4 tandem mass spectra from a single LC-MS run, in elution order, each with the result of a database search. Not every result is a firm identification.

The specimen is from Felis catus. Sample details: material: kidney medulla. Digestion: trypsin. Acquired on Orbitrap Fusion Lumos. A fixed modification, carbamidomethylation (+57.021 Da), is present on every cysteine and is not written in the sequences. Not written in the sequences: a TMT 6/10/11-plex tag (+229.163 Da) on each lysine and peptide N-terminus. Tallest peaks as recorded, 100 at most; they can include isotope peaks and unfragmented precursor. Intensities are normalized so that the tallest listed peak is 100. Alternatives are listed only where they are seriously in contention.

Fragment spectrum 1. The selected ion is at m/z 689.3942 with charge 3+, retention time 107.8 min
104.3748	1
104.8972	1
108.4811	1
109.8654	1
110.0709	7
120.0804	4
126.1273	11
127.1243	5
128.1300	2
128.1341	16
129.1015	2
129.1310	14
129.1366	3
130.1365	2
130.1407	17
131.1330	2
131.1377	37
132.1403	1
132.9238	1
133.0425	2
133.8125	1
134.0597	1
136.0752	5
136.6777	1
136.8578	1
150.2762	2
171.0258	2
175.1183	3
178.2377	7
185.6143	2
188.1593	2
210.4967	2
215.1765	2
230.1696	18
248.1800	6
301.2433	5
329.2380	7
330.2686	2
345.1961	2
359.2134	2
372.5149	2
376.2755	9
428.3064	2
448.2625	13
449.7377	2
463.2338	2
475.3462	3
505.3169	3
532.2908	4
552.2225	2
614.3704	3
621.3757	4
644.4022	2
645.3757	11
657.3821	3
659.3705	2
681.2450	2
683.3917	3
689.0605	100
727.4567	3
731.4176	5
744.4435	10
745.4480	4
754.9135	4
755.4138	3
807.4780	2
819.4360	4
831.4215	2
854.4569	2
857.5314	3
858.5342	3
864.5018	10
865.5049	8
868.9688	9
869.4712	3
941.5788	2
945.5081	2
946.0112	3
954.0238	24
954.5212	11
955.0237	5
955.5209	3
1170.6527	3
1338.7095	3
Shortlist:
1. VVEGLTINDFSREK at M+1 - secure, 99%
Matched intensity: 62%; Protein match: Malate dehydrogenase, cytoplasmic (MDH1, Q7YRU4); Protein positions: 299-312; Organism: Felis catus
Marked peaks: imm F at 120.0804; reporter ion at 126.1273; reporter ion at 127.1243; reporter ion at 128.1300; reporter ion at 128.1341; reporter ion at 129.1310; reporter ion at 129.1366; reporter ion at 130.1365; reporter ion at 130.1407; reporter ion at 131.1330; reporter ion at 131.1377; reporter ion M+1 at 132.1403; cleaved tag at 230.1696; a1 at 301.2433; b1 at 329.2380; y1 at 376.2755; b2 at 428.3064; y5(2+) at 448.2625; y2 at 505.3169; b4 at 614.3704; precursor-NH3(3+) at 683.3917; precursor(3+) at 689.0605; b5 at 727.4567; y4-NH3 at 731.4176; y11(2+) at 754.9135; y11(2+) M+1 at 755.4138; y12(2+) at 819.4360; y13(2+) at 868.9688; y13(2+) M+1 at 869.4712; b7 at 941.5788; b9 at 1170.6527; y9 at 1338.7095

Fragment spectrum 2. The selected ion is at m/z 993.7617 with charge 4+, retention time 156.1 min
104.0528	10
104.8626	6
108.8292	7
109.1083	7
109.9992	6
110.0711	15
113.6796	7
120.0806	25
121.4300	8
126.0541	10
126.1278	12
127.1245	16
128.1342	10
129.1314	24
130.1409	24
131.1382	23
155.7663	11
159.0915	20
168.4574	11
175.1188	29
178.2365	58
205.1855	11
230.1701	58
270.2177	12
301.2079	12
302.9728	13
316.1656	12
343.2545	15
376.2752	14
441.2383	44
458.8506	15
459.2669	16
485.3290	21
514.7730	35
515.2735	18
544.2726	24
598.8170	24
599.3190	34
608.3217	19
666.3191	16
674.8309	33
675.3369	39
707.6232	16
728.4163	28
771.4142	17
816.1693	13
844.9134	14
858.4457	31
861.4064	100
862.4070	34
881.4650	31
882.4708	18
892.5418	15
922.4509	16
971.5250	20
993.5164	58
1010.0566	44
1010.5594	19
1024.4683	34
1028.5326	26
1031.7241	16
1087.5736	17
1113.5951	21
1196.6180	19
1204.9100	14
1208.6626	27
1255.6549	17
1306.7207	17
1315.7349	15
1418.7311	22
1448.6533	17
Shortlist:
1. AIANECQANFISIKGPELLTM(+15.99)WFGESEANVR at M+2 - probable, 85%
2. something unlisted - outside chance, 15%
Matched intensity: 37%; Protein match: Transitional endoplasmic reticulum ATPase (VCP, A0ABI7XMA1); Protein positions: 530-560; Organism: Felis catus
Marked peaks: imm M at 104.0528; imm F at 120.0806; reporter ion at 126.1278; reporter ion at 127.1245; reporter ion at 128.1342; reporter ion at 129.1314; reporter ion at 130.1409; reporter ion at 131.1382; imm W at 159.0915; y1 at 175.1188; cleaved tag at 230.1701; b1 at 301.2079; y4 at 459.2669; b3 at 485.3290; y6 at 675.3369; b5 at 728.4163; y8 at 861.4064; y8 M+1 at 862.4070; b14(2+) at 1010.0566; b14(2+) M+1 at 1010.5594; b20-NH3(2+) at 1306.7207

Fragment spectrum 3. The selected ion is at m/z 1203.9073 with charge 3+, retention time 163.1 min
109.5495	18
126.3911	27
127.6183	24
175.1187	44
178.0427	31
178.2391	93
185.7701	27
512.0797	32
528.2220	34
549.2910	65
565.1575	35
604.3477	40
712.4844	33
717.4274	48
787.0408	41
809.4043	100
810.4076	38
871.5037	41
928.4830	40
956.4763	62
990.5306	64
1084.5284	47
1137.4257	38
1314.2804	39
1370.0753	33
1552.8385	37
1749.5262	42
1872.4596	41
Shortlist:
1. TSMPYFQM(+15.99)SPIDSSICWNDLSWLQSITR at M+1 - probable, 85%
2. something unlisted - outside chance, 15%
Matched intensity: 45%; Protein match: FMN hydroxy acid dehydrogenase domain-containing protein (HAO2, A0ABI8A0E3); Protein positions: 191-218; Organism: Felis catus
Marked peaks: y1 at 175.1187; b3 at 549.2910; y5 at 604.3477; y6 at 717.4274; b5 at 809.4043; b5 M+1 at 810.4076; a6 at 928.4830; b6 at 956.4763; y8 at 990.5306; b7 at 1084.5284

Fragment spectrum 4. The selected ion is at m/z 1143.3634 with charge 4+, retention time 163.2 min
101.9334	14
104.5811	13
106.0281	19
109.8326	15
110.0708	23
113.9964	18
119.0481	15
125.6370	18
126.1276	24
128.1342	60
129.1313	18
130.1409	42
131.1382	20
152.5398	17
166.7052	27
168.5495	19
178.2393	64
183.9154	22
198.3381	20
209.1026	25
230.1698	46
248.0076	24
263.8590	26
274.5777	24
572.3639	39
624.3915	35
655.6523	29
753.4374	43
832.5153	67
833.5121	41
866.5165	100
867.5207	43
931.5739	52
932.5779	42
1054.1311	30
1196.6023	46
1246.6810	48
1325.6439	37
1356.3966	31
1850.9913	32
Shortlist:
1. TLQFIVAEDGSCGLVYEHAAAEGPPIIALVDHVIEFTK at M+2 - uncertain, 60%
2. something unlisted - uncertain, 40%
Marked peaks: imm H at 110.0708; reporter ion at 126.1276; reporter ion at 128.1342; reporter ion at 129.1313; reporter ion at 130.1409; reporter ion at 131.1382; cleaved tag at 230.1698; b3 at 572.3639; y3 at 624.3915; y4 at 753.4374; b5 at 832.5153; b5 M+1 at 833.5121; y5 at 866.5165; y5 M+1 at 867.5207; b6 at 931.5739; b6 M+1 at 932.5779; b9 at 1246.6810